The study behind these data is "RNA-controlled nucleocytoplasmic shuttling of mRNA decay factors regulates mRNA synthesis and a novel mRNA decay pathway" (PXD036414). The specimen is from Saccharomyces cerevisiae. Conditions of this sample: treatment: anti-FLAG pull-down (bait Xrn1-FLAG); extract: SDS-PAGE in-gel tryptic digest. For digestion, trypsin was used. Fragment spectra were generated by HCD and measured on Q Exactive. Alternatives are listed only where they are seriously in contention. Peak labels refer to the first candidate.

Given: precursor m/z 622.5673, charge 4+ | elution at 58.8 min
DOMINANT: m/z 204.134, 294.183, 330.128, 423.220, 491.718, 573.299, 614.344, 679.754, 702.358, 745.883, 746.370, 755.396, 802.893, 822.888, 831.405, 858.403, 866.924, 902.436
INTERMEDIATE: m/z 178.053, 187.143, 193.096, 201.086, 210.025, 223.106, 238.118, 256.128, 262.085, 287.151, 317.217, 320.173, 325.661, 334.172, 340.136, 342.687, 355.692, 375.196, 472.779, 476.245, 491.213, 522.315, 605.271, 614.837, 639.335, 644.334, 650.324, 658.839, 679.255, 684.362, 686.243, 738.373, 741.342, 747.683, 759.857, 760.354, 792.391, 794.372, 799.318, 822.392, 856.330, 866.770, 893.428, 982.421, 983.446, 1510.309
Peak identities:
y2 +GK: 204.134
y3 +L: 317.217
y12 2+: 658.839
y13 2+ +S: 702.358
y14 2+ +S: 745.883
y15 2+ +N: 802.893
y16 2+ +G: 831.405
y17 2+ +A: 866.924
y18 2+ +A: 902.436
b6: 684.362
b6 2+: 342.687
b7 +A: 755.396
b13 2+: 650.324
b17 2+: 893.428
y6-NH3: 614.344
y15-NH3 2+: 794.372
y16-H2O 2+: 822.392
y16-NH3 2+: 822.888
y17-NH3 2+: 858.403
b6-NH3 2+: 334.172
b7-NH3: 738.373
Match: LKDQQAAAGNSSQDN(+0.98)KQANTVLGK, probability 0.35; LKDQQAAAGNSSQDNKQ(+0.98)ANTVLGK, probability 0.20; LKDQQAAAGNSSQDNKQAN(+0.98)TVLGK, probability 0.15; LKDQQAAAGNSSQ(+0.98)DNKQANTVLGK, probability 0.15
These differ only in where the modification sits.
Protein's organism: Saccharomyces cerevisiae